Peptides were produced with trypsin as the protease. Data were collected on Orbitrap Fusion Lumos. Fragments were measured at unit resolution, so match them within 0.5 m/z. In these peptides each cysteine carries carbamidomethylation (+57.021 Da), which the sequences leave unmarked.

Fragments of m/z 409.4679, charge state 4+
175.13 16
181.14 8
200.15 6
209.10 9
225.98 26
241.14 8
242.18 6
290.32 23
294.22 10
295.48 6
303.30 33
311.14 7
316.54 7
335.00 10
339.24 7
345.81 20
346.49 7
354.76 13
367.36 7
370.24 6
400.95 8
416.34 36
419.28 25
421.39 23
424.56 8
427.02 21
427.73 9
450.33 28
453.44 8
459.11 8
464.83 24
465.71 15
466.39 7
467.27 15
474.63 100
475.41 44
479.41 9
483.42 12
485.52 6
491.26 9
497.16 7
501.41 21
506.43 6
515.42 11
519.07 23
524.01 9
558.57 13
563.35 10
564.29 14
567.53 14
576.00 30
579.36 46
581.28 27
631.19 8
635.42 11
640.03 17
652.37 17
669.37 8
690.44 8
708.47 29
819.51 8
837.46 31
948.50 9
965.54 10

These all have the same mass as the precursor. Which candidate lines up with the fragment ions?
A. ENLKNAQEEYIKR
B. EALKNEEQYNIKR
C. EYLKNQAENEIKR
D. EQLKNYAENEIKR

It is A, ENLKNAQEEYIKR. Series b and y, matched ions: 19 for A, 6 for B, 5 for C and 5 for D.

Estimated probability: 99%
Peak annotations: 175.13 y1+; 303.30 y2+; 416.34 y3+; 579.36 y4+; 290.32 y4++; 708.47 y5+; 354.76 y5++; 837.46 y6+; 419.28 y6++; 965.54 y7+; 483.42 y7++; 519.07 y8++; 576.00 y9++; 640.03 y10++; 690.44 y5-H2O+; 819.51 y6-H2O+; 948.50 y7-NH3+; 339.24 b3-H2O+; 467.27 b4-H2O+; 652.37 b6-H2O+